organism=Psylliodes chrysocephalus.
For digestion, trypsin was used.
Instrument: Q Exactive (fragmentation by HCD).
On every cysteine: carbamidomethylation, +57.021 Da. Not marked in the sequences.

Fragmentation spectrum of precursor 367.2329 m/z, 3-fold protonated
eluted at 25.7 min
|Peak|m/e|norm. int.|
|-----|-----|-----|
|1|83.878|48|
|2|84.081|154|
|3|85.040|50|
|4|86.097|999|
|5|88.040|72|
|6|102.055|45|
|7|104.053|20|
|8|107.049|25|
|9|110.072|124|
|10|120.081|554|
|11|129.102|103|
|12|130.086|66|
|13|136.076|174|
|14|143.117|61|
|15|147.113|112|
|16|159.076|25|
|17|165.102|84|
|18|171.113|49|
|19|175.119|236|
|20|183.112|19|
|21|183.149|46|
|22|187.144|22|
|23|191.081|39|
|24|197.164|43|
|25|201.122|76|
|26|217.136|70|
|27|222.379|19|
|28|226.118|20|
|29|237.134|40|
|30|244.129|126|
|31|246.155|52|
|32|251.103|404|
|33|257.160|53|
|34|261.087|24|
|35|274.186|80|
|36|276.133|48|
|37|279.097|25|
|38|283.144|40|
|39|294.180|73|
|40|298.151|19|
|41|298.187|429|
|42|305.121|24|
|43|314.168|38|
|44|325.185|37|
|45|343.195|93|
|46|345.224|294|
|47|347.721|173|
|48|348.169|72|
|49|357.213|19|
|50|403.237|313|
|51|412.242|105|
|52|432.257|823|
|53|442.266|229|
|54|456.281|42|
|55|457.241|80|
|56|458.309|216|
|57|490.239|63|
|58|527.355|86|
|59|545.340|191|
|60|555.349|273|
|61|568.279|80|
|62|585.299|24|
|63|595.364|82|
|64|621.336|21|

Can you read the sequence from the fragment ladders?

With m/z 367.2329 and charge 3+, the precursor has a neutral mass of 1098.677 Da.

y series, C-terminal end first, starting from the mass of water plus a proton (19.018):
y1 175.119: +156.101 = R
y2 274.186: +99.067 = V
y3 345.224: +71.038 = A
y4 432.257: +87.033 = S
y5 545.340: +113.083 = L/I
From the last y ion to the intact peptide (MH+): 554.34 = an unresolved gap

b ladder, starting at 1.007 for a proton, read from the N-terminus:
b2 244.129: +243.122 = a gap that fits D + K, or R + S (order open)
b3 343.195: +99.066 = V
b4 442.266: +99.071 = V
b5 555.349: +113.083 = L/I

What the steps support is [243.122]VVLLSAVR; they leave the rest open. Read L as L or I.

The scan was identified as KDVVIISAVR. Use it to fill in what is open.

KD accounts for the 243.122 gap (calc. 243.122).
Peptide mass: 1098.676 Da (calculated).

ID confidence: secure
Fragment annotation: y1 +R at 175.119, y2 +V at 274.186, y3 +A at 345.224, y4 +S at 432.257, y5 +I at 545.340, b2 +KD at 244.129, b3 +V at 343.195, b4 +V at 442.266, b5 +I at 555.349, y2-NH3 at 257.160, b2-H2O at 226.118, b3-H2O at 325.185, a5 at 527.355, internal AV-CO at 143.117, internal SA at 159.076, internal AV at 171.113, internal IS-H2O at 183.112, internal IS at 201.122, internal DVV at 314.168, imm K-NH3 at 84.081, imm L/I at 86.097, imm D at 88.040